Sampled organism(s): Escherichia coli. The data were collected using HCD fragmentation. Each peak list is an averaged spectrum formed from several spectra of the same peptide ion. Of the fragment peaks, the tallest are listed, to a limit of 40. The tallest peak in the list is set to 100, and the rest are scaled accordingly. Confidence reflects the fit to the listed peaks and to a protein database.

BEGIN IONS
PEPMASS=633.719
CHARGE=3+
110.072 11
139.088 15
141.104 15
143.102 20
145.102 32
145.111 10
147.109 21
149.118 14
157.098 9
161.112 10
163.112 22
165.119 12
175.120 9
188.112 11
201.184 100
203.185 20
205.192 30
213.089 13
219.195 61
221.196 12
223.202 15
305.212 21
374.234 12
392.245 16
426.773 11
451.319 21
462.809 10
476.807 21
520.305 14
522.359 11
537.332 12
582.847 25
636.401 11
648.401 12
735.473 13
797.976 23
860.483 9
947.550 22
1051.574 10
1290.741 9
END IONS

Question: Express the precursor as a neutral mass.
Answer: Applying (m/z − 1.00728) × 3 yields 1898.135 Da.

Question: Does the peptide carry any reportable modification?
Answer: Yes, modified as follows: an iTRAQ 8-plex tag on the N-terminus, an iTRAQ 8-plex tag on K3 and an iTRAQ 8-plex tag on K9.

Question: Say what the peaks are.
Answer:
305.212	cleaved tag
392.245	b1
451.319	y1
476.807	b3^2+
520.305	b2
522.359	y2
582.847	b5^2+
636.401	y3
735.473	y4
947.550	y6

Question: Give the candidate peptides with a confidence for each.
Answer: {"(itraq8)-SQK(itraq8)PDVNAK(itraq8)": "99%"}

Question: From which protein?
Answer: Hydrogenase-2 small chain (hybO, P69741), residues 319 to 327.

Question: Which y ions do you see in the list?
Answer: y1, y2, y3, y4 and y6.